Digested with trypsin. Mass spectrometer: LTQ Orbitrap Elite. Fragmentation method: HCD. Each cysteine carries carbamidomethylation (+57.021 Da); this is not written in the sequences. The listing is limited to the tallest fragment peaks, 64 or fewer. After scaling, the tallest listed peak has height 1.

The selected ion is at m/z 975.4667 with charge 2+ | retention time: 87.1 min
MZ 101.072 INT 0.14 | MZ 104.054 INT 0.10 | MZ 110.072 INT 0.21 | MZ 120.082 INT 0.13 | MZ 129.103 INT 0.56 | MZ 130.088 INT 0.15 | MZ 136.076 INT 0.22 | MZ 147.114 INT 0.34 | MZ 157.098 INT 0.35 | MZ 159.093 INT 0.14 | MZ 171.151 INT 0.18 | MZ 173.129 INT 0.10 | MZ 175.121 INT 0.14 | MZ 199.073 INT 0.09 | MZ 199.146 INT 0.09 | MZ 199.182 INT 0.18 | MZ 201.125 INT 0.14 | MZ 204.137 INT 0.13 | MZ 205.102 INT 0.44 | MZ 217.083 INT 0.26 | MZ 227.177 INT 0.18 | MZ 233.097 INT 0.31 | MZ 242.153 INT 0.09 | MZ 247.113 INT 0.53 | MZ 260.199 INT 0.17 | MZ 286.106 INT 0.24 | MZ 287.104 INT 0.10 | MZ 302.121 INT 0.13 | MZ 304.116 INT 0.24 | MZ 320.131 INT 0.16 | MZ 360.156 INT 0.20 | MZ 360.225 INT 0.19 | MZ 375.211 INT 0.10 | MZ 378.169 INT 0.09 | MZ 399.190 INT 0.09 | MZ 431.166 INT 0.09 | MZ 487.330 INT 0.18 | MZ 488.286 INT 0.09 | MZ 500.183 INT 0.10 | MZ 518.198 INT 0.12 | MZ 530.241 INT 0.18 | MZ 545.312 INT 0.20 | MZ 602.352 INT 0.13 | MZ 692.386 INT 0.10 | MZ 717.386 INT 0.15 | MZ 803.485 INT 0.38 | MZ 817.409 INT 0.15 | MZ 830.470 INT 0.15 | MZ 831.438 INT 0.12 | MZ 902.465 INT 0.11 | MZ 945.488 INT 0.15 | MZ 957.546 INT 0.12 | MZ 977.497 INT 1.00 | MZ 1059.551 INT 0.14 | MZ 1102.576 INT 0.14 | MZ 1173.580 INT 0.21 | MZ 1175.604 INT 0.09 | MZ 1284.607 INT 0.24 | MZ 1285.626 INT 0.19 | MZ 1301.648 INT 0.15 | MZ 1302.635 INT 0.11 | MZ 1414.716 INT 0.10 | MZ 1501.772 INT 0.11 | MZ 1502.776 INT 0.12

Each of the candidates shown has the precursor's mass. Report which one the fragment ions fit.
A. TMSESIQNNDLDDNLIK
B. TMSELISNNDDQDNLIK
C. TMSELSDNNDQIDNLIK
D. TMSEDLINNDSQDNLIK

Option A. Matched b and y ion counts: 14 for A, 7 for B, 8 for C and 7 for D.

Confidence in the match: 99%
Peaks accounted for: 147.114 [y1] | 260.199 [y2] | 487.330 [y4] | 602.352 [y5] | 717.386 [y6] | 830.470 [y7] | 945.488 [y8] | 1059.551 [y9] | 1173.580 [y10] | 1301.648 [y11] | 1414.716 [y12] | 1501.772 [y13] | 233.097 [b2] | 320.131 [b3] | 129.103 [y1-H2O] | 130.088 [y1-NH3] | 1284.607 [y11-NH3] | 302.121 [b3-H2O] | 431.166 [b4-H2O] | 518.198 [b5-H2O] | 205.102 [a2] | 286.106 [SES-H2O internal] | 304.116 [SES internal] | 101.072 [Imm-Q] | 104.054 [Imm-M] | 1502.776 [y13 isotope]